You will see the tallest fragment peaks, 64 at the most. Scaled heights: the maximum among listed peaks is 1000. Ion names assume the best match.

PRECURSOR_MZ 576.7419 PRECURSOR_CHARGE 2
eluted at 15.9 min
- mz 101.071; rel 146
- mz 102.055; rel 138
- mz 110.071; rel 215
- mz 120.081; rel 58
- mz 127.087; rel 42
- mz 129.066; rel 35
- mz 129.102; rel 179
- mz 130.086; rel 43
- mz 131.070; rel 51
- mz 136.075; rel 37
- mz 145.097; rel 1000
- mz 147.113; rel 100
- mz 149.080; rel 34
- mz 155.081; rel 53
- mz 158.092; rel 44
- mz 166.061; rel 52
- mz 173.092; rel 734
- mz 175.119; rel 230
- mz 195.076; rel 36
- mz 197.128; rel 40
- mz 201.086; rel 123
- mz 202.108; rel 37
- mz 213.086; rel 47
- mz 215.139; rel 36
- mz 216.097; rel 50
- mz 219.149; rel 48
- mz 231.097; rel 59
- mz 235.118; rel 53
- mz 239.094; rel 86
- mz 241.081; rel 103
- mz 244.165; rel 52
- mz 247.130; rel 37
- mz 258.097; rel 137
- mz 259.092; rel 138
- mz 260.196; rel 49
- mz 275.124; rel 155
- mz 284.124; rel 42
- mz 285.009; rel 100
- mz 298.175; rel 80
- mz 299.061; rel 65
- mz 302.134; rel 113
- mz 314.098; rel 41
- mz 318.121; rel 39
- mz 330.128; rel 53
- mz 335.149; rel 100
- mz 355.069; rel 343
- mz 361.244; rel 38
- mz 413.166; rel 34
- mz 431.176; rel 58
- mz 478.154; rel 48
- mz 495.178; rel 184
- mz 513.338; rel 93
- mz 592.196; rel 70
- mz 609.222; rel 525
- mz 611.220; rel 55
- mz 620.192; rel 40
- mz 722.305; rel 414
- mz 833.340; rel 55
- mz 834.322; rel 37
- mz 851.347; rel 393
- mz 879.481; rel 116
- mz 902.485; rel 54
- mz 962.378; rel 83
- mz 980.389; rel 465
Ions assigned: 102.055 (imm(E)), 145.097 (a2), 155.081 (b2-H2O), 158.092 (y1-NH3), 173.092 (b2), 175.119 (y1), 201.086 (int. AE), 231.097 (int. EE-CO), 241.081 (int. EE-H2O), 259.092 (int. EE), 284.124 (b3-H2O), 302.134 (b3), 318.121 (y2-NH3), 330.128 (int. AEE), 335.149 (y2), 413.166 (b4-H2O), 431.176 (b4), 478.154 (y3-NH3), 495.178 (y3), 592.196 (y4-NH3), 609.222 (y4), 722.305 (y5), 833.340 (y6-H2O), 834.322 (y6-NH3), 851.347 (y6), 962.378 (y7-H2O), 980.389 (y7)
Candidate: TAEELNC(cam)C(cam)R (prob. 0.99)
Theoretical neutral mass: 1151.4699 Da | Mass error: -0.6 ppm | Cleavages seen: 7 of 8 | Source protein: Copine-8 (CPNE8, Q86YQ8) | Location: 149-157 | Neutral mass: 1151.469 Da

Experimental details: Material from Homo sapiens was analysed. Recorded for this sample: run type: fraction series; strain: MHCC97H; material: cells; health: hepatocellular carcinoma; method: Q Exactive, data-dependent LC-MS/MS. Peptide fragmentation: HCD.